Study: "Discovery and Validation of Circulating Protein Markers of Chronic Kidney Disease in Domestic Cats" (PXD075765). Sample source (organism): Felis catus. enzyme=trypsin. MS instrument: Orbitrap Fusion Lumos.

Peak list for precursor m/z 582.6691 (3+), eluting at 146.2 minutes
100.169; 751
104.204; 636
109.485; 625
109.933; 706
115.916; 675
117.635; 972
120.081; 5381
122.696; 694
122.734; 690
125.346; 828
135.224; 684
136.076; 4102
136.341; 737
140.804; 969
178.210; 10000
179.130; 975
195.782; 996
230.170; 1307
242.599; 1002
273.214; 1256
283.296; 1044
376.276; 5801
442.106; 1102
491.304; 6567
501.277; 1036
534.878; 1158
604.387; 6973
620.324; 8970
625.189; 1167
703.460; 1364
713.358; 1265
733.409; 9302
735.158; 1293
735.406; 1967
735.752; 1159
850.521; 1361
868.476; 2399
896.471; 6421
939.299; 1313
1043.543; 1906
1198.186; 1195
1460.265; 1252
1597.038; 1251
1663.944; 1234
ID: (tmt)-GAFDLYFVLDK(tmt)
Assignment confidence: high
Mods: a TMT 6/10/11-plex tag on the N-terminus and a TMT 6/10/11-plex tag on K11
Calculated mass: 1744.9806 Da
Intensity explained: 60%
Backbone bonds with an ion: 7 of 10
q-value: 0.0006
Neutral mass: 1744.985 Da
Residues the ladder does not order: G1-D4
Assignments: 733.409: b5, 620.324: b4, 604.387: y3, 491.304: y2, 896.471: b6, 376.276: y1, 120.081: F immonium, 136.076: Y immonium, 868.476: a6, 1043.543: b7, 703.460: y4, 850.521: y5, 230.170: cleaved tag